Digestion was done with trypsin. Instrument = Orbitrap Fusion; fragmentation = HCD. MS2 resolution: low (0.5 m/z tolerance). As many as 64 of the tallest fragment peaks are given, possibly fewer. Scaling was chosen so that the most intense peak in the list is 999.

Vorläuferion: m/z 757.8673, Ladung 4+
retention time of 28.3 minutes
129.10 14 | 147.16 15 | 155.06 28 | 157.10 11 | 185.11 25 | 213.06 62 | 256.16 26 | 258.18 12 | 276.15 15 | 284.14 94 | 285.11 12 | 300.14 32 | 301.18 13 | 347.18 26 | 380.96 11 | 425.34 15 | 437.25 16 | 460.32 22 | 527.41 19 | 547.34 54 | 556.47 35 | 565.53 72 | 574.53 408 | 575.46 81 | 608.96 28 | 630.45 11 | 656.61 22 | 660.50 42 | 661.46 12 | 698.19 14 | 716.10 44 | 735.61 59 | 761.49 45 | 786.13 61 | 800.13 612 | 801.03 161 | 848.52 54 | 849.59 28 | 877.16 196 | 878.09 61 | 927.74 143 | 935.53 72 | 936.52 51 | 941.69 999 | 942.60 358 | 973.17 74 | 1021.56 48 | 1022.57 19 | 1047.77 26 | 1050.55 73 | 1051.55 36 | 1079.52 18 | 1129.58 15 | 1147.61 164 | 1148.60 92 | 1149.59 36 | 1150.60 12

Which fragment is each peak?
y1 +K (147.16); y2 +E (276.15); y3 +A (347.18); y4 +L (460.32); y5 +S (547.34); y6 +L (660.50); y7 +T (761.49); y9 +SS (935.53); y10 +D (1050.55); y11 +P (1147.61); y11^2 (574.53); y14^2 +PGE (716.10); b2 +AL (185.11); b3 +A (256.16); b14^2 (735.61); b15^2 +E (800.13); b17^2 +PG (877.16); b18^2 +E (941.69); b20^2 +PD (1047.77); y20-H2O^2 (1021.56); y6 isotope (661.46); y9 isotope (936.52); y10 isotope (1051.55); y11 isotope (1148.60)

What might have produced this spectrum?
ALARDQANEGRESAEPGEPDSSTLSLAEK, probability 99%

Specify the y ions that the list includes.
y1, y2, y3, y4, y5, y6, y7, y9, y10, y11 and y14.